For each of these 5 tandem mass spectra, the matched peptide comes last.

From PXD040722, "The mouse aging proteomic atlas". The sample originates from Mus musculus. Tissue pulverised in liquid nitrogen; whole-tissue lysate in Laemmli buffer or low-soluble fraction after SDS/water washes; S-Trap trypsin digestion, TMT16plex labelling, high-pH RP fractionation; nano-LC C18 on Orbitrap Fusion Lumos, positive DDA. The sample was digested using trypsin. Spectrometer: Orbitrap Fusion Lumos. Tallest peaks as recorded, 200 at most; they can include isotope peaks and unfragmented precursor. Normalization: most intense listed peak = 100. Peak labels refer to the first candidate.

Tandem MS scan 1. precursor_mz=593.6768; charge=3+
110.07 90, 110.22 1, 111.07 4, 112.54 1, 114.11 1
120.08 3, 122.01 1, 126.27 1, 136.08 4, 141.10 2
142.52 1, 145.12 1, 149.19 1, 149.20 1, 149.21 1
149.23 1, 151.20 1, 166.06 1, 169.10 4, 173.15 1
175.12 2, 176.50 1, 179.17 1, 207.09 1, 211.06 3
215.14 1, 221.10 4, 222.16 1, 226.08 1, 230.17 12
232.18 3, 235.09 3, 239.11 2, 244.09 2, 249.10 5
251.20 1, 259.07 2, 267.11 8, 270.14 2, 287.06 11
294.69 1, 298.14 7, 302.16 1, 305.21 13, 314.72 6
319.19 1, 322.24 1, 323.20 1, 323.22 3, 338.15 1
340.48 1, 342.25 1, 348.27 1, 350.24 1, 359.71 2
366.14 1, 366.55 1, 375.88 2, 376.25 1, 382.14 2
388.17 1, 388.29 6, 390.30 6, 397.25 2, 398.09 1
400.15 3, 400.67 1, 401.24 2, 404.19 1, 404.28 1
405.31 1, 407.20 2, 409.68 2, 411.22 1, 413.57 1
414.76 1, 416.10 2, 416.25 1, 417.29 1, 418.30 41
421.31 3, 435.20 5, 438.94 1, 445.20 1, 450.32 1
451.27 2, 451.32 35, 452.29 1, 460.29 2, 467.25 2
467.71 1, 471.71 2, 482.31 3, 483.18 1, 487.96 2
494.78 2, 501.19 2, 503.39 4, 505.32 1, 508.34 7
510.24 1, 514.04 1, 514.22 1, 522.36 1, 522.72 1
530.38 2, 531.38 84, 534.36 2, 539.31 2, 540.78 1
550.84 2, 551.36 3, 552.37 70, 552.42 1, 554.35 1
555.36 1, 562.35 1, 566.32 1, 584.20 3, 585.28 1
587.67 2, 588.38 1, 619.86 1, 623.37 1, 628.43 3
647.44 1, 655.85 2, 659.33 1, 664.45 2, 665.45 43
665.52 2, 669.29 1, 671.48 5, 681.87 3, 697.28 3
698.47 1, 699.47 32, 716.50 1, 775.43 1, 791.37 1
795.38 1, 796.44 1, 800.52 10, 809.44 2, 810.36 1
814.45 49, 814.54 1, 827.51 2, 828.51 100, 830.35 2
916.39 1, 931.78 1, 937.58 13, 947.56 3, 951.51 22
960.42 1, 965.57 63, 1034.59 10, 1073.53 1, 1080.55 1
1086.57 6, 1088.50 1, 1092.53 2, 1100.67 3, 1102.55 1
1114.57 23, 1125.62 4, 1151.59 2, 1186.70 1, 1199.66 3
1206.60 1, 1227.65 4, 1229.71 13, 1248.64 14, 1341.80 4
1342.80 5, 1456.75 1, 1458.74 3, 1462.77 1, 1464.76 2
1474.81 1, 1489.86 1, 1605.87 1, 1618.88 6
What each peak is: y1 (451.32), y2 (552.37), y3 (665.45), y4 (814.45), y5 (951.51), y6 (1080.55), y6 2+ (540.78), y7 (1151.59), y8 (1248.64), b1 (418.30), b2 (531.38), b3 (628.43), b4 (699.47), b5 (828.51), b6 (965.57), b7 (1114.57), b8 (1227.65), y2-H2O (534.36), y3-H2O (647.44), y4-H2O (796.44), y5-H2O 2+ (467.25), b6-H2O (947.56), b9-H2O 2+ (655.85), a1 (390.30), a2 (503.39), a4 (671.48), a5 (800.52), a6 (937.58), a7 (1086.57), a8 (1199.66), parent-H2O 3+ (587.67), PA-CO internal (141.10), PA internal (169.10), IT internal (215.14), EH-CO internal (239.11), EH-H2O internal (249.10), HC[+45.9877]-CO internal (259.07), EH internal (267.11), HC[+45.9877] internal (287.06), PAE internal (298.14), AEH internal (338.15), EHC[+45.9877]-H2O internal (398.09), HC[+45.9877]I internal (400.15), LPAE internal (411.22), EHC[+45.9877] internal (416.10), PAEH internal (435.20), HC[+45.9877]IT internal (501.19), PAEHC[+45.9877] internal (584.20), PAEHC[+45.9877]I internal (697.28), H immonium (110.07), cleaved tag (305.21), H immonium iso1 (111.07)
Leading candidate: [+304.2071]-LLPAEHC[+45.9877]ITK[+304.2071] (prob. 0.90)
Observed mass: 1778.009 Da

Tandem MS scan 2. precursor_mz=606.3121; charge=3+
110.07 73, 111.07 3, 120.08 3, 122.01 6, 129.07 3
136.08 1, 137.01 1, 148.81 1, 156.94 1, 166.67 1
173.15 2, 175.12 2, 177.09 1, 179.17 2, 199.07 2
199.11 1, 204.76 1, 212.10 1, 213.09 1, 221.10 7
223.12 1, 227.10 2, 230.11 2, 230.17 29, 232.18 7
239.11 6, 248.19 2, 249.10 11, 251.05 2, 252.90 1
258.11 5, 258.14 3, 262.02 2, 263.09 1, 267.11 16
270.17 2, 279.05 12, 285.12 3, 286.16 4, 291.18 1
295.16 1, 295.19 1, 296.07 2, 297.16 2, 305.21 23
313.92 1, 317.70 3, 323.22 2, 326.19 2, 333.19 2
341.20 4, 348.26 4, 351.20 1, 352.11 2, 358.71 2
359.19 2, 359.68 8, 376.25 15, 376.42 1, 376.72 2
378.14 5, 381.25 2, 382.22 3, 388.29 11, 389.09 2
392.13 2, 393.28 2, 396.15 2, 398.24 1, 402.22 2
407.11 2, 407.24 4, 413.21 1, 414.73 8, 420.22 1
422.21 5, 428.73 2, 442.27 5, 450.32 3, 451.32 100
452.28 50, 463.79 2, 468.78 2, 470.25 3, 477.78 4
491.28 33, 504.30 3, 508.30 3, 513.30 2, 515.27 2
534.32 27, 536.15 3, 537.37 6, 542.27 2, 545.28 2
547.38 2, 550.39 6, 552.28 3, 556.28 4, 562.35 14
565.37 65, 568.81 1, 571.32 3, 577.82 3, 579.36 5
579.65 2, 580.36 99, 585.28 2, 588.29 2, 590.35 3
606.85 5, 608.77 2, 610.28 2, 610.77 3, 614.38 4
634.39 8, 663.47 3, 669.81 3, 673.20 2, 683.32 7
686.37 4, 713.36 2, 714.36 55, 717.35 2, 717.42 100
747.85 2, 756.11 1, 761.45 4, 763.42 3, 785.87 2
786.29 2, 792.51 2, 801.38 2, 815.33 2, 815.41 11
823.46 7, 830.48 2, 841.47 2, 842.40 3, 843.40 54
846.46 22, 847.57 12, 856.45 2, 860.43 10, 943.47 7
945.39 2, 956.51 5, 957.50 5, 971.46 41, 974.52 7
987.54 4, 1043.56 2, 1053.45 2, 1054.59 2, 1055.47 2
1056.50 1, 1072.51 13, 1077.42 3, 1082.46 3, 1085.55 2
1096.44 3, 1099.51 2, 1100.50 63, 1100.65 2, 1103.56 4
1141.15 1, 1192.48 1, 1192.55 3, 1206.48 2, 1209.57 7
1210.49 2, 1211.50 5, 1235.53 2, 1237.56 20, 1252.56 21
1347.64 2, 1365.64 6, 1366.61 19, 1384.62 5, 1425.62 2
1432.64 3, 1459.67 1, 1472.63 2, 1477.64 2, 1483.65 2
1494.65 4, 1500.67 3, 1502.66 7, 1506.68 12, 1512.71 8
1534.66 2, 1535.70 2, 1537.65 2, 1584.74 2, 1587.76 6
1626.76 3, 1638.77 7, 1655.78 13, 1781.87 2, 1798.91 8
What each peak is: y1 (451.32), y2 (580.36), y3 (717.42), y4 (846.46), y5 (974.52), y6 (1103.56), y6 2+ (552.28), y7 (1252.56), y8 (1365.64), y8 2+ (683.32), b1 (452.28), b2 (565.37), b3 (714.36), b4 (843.40), b5 (971.46), b6 (1100.50), b7 (1237.56), b8 (1366.61), y2-H2O (562.35), y4-H2O 2+ (414.73), y5-H2O (956.51), y5-NH3 (957.50), y6-H2O (1085.55), y7-NH3 (1235.53), y8-H2O (1347.64), b7-H2O 2+ (610.28), b7-NH3 2+ (610.77), a2 (537.37), a3 (686.37), a4 (815.41), a5 (943.47), a6 (1072.51), a7 (1209.57), EQ-CO internal (230.11), EH-CO internal (239.11), EH-H2O internal (249.10), C[+45.9877]E-CO internal (251.05), EQ internal (258.11), IC[+45.9877] internal (263.09), EH internal (267.11), C[+45.9877]E internal (279.05), EHE-H2O internal (378.14), C[+45.9877]EQ-H2O internal (389.09), IC[+45.9877]E internal (392.13), EHE internal (396.15), C[+45.9877]EQ internal (407.11), C[+45.9877]EQE internal (536.15), H immonium (110.07), F immonium (120.08), cleaved tag (305.21), H immonium iso1 (111.07)
Leading candidate: [+304.2071]-FIC[+45.9877]EQEHEK[+304.2071] (prob. 0.90)
Protein's organism: Mus musculus; Observed mass: 1815.914 Da

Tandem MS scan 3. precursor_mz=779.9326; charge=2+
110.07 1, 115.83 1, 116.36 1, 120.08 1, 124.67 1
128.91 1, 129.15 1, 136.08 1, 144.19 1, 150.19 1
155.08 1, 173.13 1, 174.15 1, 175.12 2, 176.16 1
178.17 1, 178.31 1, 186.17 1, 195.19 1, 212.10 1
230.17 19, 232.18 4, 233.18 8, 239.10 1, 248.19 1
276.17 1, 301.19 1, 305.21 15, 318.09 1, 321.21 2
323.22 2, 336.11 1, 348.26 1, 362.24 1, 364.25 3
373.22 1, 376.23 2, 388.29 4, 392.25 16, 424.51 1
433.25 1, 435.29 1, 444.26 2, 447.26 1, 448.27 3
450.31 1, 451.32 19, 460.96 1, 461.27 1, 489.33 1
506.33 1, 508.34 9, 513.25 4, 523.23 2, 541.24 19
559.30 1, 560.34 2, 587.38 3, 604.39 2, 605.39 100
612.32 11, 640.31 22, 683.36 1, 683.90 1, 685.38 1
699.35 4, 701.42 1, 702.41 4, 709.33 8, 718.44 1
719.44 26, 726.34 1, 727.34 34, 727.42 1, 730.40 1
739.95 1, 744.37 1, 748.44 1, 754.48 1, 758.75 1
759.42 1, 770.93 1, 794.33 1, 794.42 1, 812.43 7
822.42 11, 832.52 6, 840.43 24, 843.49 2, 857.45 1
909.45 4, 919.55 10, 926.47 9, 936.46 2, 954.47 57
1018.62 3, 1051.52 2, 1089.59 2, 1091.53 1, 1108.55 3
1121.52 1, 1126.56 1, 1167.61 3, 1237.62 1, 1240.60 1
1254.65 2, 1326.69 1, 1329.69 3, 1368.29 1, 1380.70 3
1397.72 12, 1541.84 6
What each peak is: y1 (451.32), y2 (508.34), y3 (605.39), y4 (719.44), y5 (832.52), y6 (919.55), y7 (1018.62), y8 (1167.61), b1 (392.25), b2 (541.24), b3 (640.31), b4 (727.34), b5 (840.43), b6 (954.47), b7 (1051.52), b8 (1108.55), y3-H2O (587.38), y4-H2O (701.42), y4-NH3 (702.41), b2-H2O (523.23), b4-H2O (709.33), b5-H2O (822.42), b6-H2O (936.46), a1 (364.25), a2 (513.25), a3 (612.32), a4 (699.35), a5 (812.43), a6 (926.47), parent-H2O 2+ (770.93), PG internal (155.08), NP internal (212.10), C[+45.9877]VS-H2O internal (318.09), C[+45.9877]VS internal (336.11), cleaved tag (305.21)
Leading candidate: [+304.2071]-SC[+45.9877]VSLNPGK[+304.2071] (prob. 0.90)
Protein's organism: Mus musculus; Observed mass: 1557.851 Da

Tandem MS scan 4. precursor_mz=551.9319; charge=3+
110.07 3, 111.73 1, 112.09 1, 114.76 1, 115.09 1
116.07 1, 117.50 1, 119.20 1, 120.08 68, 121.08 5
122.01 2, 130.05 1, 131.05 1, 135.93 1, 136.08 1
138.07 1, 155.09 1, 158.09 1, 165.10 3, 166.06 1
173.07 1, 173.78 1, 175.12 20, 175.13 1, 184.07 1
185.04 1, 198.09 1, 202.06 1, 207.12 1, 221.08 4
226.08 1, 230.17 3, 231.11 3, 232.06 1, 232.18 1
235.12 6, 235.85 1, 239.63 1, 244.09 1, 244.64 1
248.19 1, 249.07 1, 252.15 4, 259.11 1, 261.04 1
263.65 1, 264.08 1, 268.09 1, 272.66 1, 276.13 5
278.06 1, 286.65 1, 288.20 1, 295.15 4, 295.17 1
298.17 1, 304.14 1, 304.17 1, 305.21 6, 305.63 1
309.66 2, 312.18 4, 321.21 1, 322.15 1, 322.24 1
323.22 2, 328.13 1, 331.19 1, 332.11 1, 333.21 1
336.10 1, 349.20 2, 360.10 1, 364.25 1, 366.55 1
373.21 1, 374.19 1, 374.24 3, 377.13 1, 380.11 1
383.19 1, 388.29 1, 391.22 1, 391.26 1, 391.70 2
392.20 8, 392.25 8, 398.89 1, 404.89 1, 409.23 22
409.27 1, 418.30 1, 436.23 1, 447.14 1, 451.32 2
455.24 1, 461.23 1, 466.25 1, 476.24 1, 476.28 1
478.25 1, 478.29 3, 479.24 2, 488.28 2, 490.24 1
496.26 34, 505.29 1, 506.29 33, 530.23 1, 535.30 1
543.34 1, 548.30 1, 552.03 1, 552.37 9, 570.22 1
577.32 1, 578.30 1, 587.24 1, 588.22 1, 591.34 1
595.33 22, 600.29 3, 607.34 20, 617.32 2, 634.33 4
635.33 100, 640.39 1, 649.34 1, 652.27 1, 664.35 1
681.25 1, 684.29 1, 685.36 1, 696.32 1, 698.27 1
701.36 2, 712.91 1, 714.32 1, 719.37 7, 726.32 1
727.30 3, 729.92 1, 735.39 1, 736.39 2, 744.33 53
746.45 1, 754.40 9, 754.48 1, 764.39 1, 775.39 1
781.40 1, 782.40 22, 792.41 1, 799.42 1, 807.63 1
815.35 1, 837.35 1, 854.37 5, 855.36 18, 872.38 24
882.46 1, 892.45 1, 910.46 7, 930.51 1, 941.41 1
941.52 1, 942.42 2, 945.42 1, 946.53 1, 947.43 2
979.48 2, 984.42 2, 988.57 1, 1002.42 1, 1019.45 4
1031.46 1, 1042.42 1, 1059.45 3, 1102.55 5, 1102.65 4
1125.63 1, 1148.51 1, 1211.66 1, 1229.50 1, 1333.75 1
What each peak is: y1 (175.12), y2 (312.18), y3 (409.23), y4 (496.26), y5 (595.33), y5 2+ (298.17), y6 (744.33), y7 (872.38), y8 (1019.45), b1 (392.25), b2 (506.29), b3 (635.33), b4 (782.40), b5 (910.46), b6 (1059.45), y1-NH3 (158.09), y2-NH3 (295.15), y3-H2O (391.22), y3-NH3 (392.20), y4-H2O (478.25), y4-NH3 (479.24), y4-H2O 2+ (239.63), y5-H2O (577.32), y5-NH3 (578.30), y6-H2O (726.32), y6-NH3 (727.30), y7-H2O (854.37), y7-NH3 (855.36), y8-NH3 (1002.42), b2-H2O (488.28), b3-H2O (617.32), b4-H2O (764.39), b5-H2O (892.45), b6-NH3 (1042.42), a1 (364.25), a2 (478.29), a3 (607.34), a4 (754.40), a5 (882.46), a6 (1031.46), PH-CO internal (207.12), C[+45.9877]V-CO internal (221.08), NE-H2O internal (226.08), PH internal (235.12), NE internal (244.09), C[+45.9877]V internal (249.07), FQ internal (276.13), QC[+45.9877] internal (278.06), SPH-H2O internal (304.14), SPH internal (322.15), C[+45.9877]VS internal (336.10), QC[+45.9877]V internal (377.13), H immonium (110.07), R-NH3 immonium (112.09), F immonium (120.08), cleaved tag (305.21), F immonium iso1 (121.08)
Leading candidate: [+304.2071]-SNEFQC[+45.9877]VSPHR (prob. 0.90)
Protein's organism: Mus musculus; Observed mass: 1652.774 Da

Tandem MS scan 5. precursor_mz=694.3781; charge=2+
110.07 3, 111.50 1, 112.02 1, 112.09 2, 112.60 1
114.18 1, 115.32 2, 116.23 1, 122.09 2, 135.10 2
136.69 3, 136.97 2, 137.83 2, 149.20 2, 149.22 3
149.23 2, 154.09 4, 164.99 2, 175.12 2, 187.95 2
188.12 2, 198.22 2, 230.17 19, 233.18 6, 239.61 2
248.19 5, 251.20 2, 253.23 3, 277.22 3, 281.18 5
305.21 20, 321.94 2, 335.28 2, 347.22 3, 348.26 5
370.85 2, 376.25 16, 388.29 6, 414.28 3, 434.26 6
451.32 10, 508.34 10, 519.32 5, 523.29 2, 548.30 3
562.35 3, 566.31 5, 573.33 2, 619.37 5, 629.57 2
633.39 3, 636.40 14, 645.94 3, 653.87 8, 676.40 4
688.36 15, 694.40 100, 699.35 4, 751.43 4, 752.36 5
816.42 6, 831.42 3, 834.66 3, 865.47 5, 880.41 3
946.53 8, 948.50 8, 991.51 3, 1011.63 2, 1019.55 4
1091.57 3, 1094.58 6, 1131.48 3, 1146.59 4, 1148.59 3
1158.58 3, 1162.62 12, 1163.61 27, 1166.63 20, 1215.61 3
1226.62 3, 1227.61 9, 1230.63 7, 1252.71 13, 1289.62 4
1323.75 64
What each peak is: y1 (451.32), y2 (508.34), y3 (636.40), y4 (751.43), y5 (865.47), b1 (376.25), b2 (523.29), b4 (752.36), b5 (880.41), y3-NH3 (619.37), y6-CH4SO (948.50), b3-CH4SO (573.33), b4-CH4SO (688.36), b5-CH4SO (816.42), a1 (348.26), cleaved tag (305.21)
Leading candidate: (tmtpro)-AM(ox)NDQGK(tmtpro) (prob. 0.99)
Modified residues: a TMTpro tag on the N-terminus, oxidation on M2 and a TMTpro tag on K7; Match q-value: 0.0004; Protein's organism: Mus musculus; Observed mass: 1386.742 Da; Order not shown by the fragments: none